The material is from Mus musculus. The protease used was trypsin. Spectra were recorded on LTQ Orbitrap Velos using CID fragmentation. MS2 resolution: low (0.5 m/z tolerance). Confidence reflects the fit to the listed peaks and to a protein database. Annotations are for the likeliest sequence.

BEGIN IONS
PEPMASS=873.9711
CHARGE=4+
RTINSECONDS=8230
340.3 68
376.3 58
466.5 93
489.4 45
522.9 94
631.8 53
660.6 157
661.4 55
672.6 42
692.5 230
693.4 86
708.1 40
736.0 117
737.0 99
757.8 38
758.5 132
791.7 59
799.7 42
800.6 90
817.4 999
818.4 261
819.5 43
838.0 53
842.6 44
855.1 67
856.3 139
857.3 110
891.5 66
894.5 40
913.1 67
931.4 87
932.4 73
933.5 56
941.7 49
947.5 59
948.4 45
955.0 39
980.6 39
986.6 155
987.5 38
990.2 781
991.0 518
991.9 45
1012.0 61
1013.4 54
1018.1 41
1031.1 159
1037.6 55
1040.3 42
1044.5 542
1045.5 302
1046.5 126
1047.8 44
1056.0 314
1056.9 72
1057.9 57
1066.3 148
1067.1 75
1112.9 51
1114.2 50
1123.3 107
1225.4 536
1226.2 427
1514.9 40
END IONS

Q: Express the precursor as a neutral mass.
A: 3491.855 Da; that is (m/z − 1.00728) times 4.

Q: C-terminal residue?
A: That is lysine (K).

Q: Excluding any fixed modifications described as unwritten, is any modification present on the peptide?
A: Yes, the peptide bears a TMT 6/10/11-plex tag on the N-terminus and a TMT 6/10/11-plex tag on K27.

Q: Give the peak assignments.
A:
376.3 → y1 +K[TMT6plex]
856.3 → y13++
913.1 → y14++ +L
941.7 → y15++ +G
990.2 → y16++ +P
660.6 → y16+++
1056.0 → y17++ +M
1225.4 → y20++ +PEI
817.4 → y20+++
931.4 → b6
466.5 → b6++
1044.5 → b7 +L
522.9 → b7++
692.5 → b10++ +PEI
1514.9 → b11 +M
891.5 → b14++ +PGL
736.0 → y11++ or y18-H2O+++
1045.5 → b7 13C

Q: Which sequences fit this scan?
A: [TMT6plex]-ETLNMLLPEIMPGLIQGYDNSESSVRK[TMT6plex] [99%]

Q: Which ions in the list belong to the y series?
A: y1, y13, y14, y15, y16, y17 and y20.

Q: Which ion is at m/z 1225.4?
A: The ion observed at m/z 1225.4 is y20++. It represents the last 20 residues (PEIMPGLIQGYDNSESSVRK), charge 2+.

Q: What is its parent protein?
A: CLIP-associating protein 2 (Clasp2, Q8BRT1), residues 1204 to 1230.